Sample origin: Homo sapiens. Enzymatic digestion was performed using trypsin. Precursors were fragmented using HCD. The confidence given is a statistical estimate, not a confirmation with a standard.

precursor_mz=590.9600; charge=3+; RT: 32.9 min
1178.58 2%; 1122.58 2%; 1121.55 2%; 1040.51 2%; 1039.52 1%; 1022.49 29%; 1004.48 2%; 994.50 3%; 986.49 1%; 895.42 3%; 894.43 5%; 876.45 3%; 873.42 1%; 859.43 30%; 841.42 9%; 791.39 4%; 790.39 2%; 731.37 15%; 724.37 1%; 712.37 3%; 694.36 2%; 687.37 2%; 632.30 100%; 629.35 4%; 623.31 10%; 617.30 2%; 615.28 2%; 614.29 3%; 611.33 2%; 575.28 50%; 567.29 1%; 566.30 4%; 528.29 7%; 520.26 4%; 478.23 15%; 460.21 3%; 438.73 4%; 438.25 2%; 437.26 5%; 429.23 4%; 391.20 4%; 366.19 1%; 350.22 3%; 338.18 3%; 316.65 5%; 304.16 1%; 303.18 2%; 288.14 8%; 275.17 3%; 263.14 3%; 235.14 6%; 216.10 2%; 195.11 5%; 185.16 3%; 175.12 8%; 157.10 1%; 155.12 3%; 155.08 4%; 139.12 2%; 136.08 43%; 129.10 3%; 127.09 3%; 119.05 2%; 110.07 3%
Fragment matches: y1 +R at 175.12; y2 +E at 304.16; y3 +S at 391.20; y4 +S at 478.23; y5 +P at 575.28; y5++ at 288.14; y6 +G at 632.30; y6++ at 316.65; y7 +V at 731.37; y7++ at 366.19; y8 +Y at 894.43; b9 at 1040.51; y4-H2O at 460.21; y6-H2O at 614.29; y6-NH3 at 615.28; b2-H2O at 195.11; b4-H2O at 429.23; b5-H2O at 528.29; b6-H2O at 629.35; b8-H2O at 859.43; b9-H2O at 1022.49; b11-H2O at 1178.58; internal GP-CO at 127.09; internal VG-CO at 129.10; internal GP at 155.08; internal VG at 157.10; internal YV-CO at 235.14; internal YV at 263.14; internal HVT at 338.18; immonium H at 110.07; immonium Y at 136.08
Potential peptides: {"[+42.0106]-LGPHVTTEYVGPSSER": "almost certain, 99%"}
PTMs: acetylation on the N-terminus
Explained intensity: 80%
Backbone bonds with an ion: 8 of 15
Protein: Thrombospondin-2 (THBS2, P35442)
Organism: Homo sapiens
Stretches of unproven order: L1-E8